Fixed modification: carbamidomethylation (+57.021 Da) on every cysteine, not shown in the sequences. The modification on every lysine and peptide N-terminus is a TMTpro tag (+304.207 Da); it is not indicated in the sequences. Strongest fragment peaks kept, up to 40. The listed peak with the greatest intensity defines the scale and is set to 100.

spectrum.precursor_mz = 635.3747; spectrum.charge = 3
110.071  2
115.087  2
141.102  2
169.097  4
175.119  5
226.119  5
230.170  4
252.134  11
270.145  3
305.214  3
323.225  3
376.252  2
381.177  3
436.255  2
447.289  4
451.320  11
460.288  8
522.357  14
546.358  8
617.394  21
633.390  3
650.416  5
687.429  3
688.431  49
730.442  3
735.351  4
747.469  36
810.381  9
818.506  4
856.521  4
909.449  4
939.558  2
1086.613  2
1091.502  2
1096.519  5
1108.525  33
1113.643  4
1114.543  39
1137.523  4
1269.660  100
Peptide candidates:
1. AAVAAPATEAPQAK (prob. 99%)
Elemental formula: C72[13C]14H144N18[15N]4O25; Theoretical neutral mass: 1903.1024 Da; Share of listed intensity explained: 43%; Backbone bonds with an ion: 11 of 13; Protein's organism: Rattus norvegicus; Order not fixed by the main ion series: P6-A7, T8-E9
Ions assigned: 252.134 [int. PAT-H2O]; 270.145 [int. PAT]; 305.214 [whole tag]; 376.252 [b1]; 447.289 [b2]; 451.320 [y1]; 522.357 [y2]; 546.358 [b3]; 617.394 [b4]; 633.390 [y3-NH3]; 650.416 [y3]; 688.431 [b5]; 730.442 [y4-NH3]; 747.469 [y4]; 818.506 [y5]; 856.521 [b7]; 939.558 [b8-H2O]; 1086.613 [b9]

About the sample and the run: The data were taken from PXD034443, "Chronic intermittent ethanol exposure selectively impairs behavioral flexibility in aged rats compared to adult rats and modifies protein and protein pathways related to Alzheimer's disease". The sample was taken from Rattus norvegicus. Sample details: material: hippocampus; time: young adult (8 weeks old at start); tmt mix: ethanol gavage and water gavage rats; fraction: 1. The digesting enzyme was trypsin. The experiment used Q Exactive HF as its mass spectrometer.